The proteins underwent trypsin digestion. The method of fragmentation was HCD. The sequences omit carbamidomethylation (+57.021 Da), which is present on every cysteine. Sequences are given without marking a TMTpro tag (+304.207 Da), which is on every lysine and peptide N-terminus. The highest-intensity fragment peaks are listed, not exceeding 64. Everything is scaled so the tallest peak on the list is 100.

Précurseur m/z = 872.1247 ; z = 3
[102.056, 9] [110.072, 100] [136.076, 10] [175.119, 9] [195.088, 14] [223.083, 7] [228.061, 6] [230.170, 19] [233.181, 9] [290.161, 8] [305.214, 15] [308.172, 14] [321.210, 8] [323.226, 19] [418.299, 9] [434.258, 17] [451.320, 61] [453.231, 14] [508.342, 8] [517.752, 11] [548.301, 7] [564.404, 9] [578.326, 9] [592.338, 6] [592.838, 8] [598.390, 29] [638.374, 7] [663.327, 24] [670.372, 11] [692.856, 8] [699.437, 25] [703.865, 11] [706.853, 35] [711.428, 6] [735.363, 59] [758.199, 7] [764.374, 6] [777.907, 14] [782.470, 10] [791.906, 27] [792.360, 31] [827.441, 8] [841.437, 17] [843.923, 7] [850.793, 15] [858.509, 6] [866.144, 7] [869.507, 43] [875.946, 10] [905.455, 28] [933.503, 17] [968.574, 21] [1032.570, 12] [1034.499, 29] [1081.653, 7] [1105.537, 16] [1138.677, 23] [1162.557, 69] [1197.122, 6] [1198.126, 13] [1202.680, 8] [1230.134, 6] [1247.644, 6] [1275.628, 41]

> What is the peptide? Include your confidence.
ENDEIEAGIHGLVSM[Oxidation]TFK - secure

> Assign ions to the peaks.
451.320  y1+
598.390  y2+
699.437  y3+
933.503  y5+
1032.570  y6+
1202.680  y8+
670.372  y9++
434.258  b1+
548.301  b2+
663.327  b3+
905.455  b5+
1034.499  b6+
1105.537  b7+
1162.557  b8+
706.853  b10++
735.363  b11++
791.906  b12++
841.437  b13++
782.470  y4-CH4SO+
869.507  y5-CH4SO+
968.574  y6-CH4SO+
1081.653  y7-CH4SO+
1138.677  y8-CH4SO+
592.838  y8-H2O++
638.374  y9-CH4SO++
875.946  b14-H2O++
850.793  precursor-CH4SO+++
195.088  int HG
308.172  int GIH
102.056  immonium E
110.072  immonium H
305.214  whole tag

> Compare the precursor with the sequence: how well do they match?
The expected m/z is 872.1275, making the error -3.2 ppm.

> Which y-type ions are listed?
y1, y2, y3, y5, y6, y8 and y9.